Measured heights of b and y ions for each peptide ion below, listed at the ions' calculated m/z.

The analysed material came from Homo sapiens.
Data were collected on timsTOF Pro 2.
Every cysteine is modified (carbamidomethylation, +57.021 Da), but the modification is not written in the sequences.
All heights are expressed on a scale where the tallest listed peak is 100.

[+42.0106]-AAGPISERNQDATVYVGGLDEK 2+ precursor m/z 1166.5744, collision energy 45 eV
[
276.155 , 100 y2+
561.288 , 61 y5+
618.309 , 65 y6+
880.441 , 37 y8+
1151.594 , 22 y11+
]

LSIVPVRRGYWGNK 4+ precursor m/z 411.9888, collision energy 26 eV
[
201.123 , 83 b2+
504.257 , 52 y4+
616.836 , 100 y10++
666.370 , 92 y11++
724.341 , 39 y6+
]

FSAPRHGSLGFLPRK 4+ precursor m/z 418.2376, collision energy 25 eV
[
235.108 , 10 b2+
257.179 , 11 y4++
303.214 , 10 y2+
306.145 , 4 b3+
330.713 , 23 y5++
359.224 , 15 y6++
377.193 , 16 b7++
400.267 , 100 y3+
415.766 , 12 y7++
420.709 , 21 b8++
459.282 , 12 y8++
477.251 , 12 b9++
487.793 , 9 y9++
505.762 , 42 b10++
513.351 , 27 y4+
556.322 , 21 y10++
559.299 , 8 b5+
579.296 , 12 b11++
634.373 , 19 y11++
660.419 , 20 y5+
682.899 , 41 y12++
696.358 , 6 b6+
717.441 , 60 y6+
718.418 , 10 y13++
753.379 , 6 b7+
830.525 , 14 y7+
840.411 , 10 b8+
917.557 , 9 y8+
953.495 , 4 b9+
974.578 , 8 y9+
1010.517 , 9 b10+
1111.637 , 2 y10+
]

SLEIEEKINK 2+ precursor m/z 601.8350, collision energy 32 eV
[
261.156 , 42 y2+
330.166 , 95 b3+
374.240 , 82 y3+
443.250 , 37 b4+
502.335 , 34 y4+
572.293 , 55 b5+
631.377 , 52 y5+
701.335 , 37 b6+
760.420 , 100 y6+
829.430 , 25 b7+
873.504 , 58 y7+
942.514 , 26 b8+
1002.547 , 69 y8+
1056.557 , 25 b9+
]

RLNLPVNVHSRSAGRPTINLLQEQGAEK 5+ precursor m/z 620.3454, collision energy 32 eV
[
270.192 , 64 b2+
347.193 , 20 y3+
384.235 , 69 b3+
395.190 , 60 y7++
404.214 , 40 y4+
497.319 , 100 b4+
508.275 , 30 y9++
532.273 , 74 y5+
621.838 , 21 y11++
661.315 , 53 y6+
693.441 , 27 b6+
789.374 , 81 y7+
807.484 , 59 b7+
902.458 , 25 y8+
906.484 , 87 y17++
1015.542 , 20 y9+
1028.051 , 20 y19++
1440.769 , 47 y13+
]

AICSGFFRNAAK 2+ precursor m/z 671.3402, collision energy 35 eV
[
345.159 , 100 b3+
403.230 , 94 y4+
432.191 , 23 b4+
489.213 , 34 b5+
559.331 , 80 y5+
636.281 , 84 b6+
706.399 , 61 y6+
853.468 , 19 y7+
910.489 , 71 y8+
939.451 , 50 b8+
997.521 , 64 y9+
1053.493 , 7 b9+
1124.531 , 41 b10+
1157.552 , 62 y10+
1195.568 , 26 b11+
]

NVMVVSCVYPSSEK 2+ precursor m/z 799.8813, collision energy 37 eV
[
214.119 , 36 b2+
276.155 , 37 y2+
345.159 , 44 b3+
363.187 , 64 y3+
444.228 , 71 b4+
543.296 , 55 b5+
547.272 , 60 y5+
630.328 , 43 b6+
710.336 , 90 y6+
790.359 , 26 b7+
809.404 , 35 y7+
889.427 , 18 b8+
969.435 , 69 y8+
1052.490 , 42 b9+
1056.467 , 100 y9+
1155.535 , 44 y10+
1254.604 , 37 y11+
1385.644 , 36 y12+
]

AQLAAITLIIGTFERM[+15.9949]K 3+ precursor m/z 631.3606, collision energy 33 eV
[
662.868 , 80 y11++
719.410 , 100 y12++
790.447 , 57 y14++
846.990 , 50 y15++
884.429 , 43 y7+
997.514 , 41 y8+
1110.598 , 37 y9+
]

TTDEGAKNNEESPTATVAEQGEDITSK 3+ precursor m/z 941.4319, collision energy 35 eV
[
563.304 , 35 y5+
588.791 , 83 y11++
638.768 , 100 b12++
639.315 , 8 y12++
692.346 , 50 y6+
749.368 , 47 y7+
773.337 , 83 b15++
773.883 , 83 y15++
817.399 , 74 y16++
823.861 , 81 b16++
873.395 , 97 b17++
877.426 , 58 y8+
908.913 , 52 b18++
973.435 , 79 b19++
1006.469 , 38 y9+
1077.506 , 55 y10+
1176.574 , 52 y11+
1188.010 , 84 b23++
1189.497 , 32 b11+
1244.552 , 75 b24++
1276.529 , 22 b12+
1277.622 , 44 y12+
1310.596 , 51 y25++
]

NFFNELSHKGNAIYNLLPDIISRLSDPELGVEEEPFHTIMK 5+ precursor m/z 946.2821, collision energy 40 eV
[
492.285 , 45 y4+
566.279 , 100 y9++
629.344 , 61 y5+
644.807 , 80 b11++
680.334 , 65 y11++
736.868 , 60 b13++
765.357 , 76 b6+
873.465 , 45 y7+
988.505 , 77 b17++
1002.508 , 28 y8+
1376.697 , 33 y24++
]

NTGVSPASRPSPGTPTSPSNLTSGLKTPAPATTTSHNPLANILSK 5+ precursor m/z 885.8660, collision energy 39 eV
[
216.098 , 77 b2+
273.119 , 46 b3+
459.220 , 76 b5+
460.313 , 64 y4+
556.273 , 80 b6+
645.393 , 65 y6+
655.328 , 45 b14++
846.421 , 65 b18++
855.530 , 51 y8+
870.443 , 47 b9+
889.937 , 100 b19++
916.997 , 58 y18++
1210.661 , 68 y24++
1294.711 , 53 y12+
1367.740 , 8 y27++
1429.736 , 8 b30++
]